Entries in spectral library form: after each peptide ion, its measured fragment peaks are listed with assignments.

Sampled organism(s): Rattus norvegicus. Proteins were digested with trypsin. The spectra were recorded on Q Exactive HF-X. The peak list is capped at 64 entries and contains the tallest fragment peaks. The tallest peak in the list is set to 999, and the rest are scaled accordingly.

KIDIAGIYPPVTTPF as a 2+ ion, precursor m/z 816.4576
201.120	145	?
212.100	50	?
215.140	21	?
226.120	22	?
227.100	30	?
229.120	42	internal ID
233.130	63	?
242.150	38	internal IAG
251.150	35	?
261.120	49	?
262.120	34	?
263.140	999	y2
264.140	108	?
266.190	22	?
280.170	57	?
283.140	33	?
294.180	93	internal PPV
325.190	31	?
357.180	39	internal DIAG
364.190	67	y3
377.220	139	?
389.180	22	?
395.230	41	internal PPVT
429.210	41	?
442.260	46	?
452.250	21	?
457.240	25	?
460.260	45	?
470.260	71	?
478.270	67	?
486.280	29	b9 2+
496.280	61	internal PPVTT
499.300	51	?
513.340	21	?
518.770	22	?
540.280	30	?
588.310	31	?
598.350	32	b6
611.320	21	?
633.330	28	?
683.440	44	a7
687.370	68	?
701.390	28	?
711.440	148	b7
722.380	39	?
740.390	21	y7-H2O
758.410	98	y7
761.420	39	?
767.400	24	?
787.380	27	?
787.880	32	?
846.510	70	a8
856.490	22	b8-H2O
874.500	285	b8
880.460	24	?
914.500	29	?
934.470	23	?
935.480	31	?
971.550	23	b9
1167.680	50	b11
1268.730	24	b12
1328.150	34	?
1351.760	23	b13-H2O
1369.760	34	b13
P(correct): 99%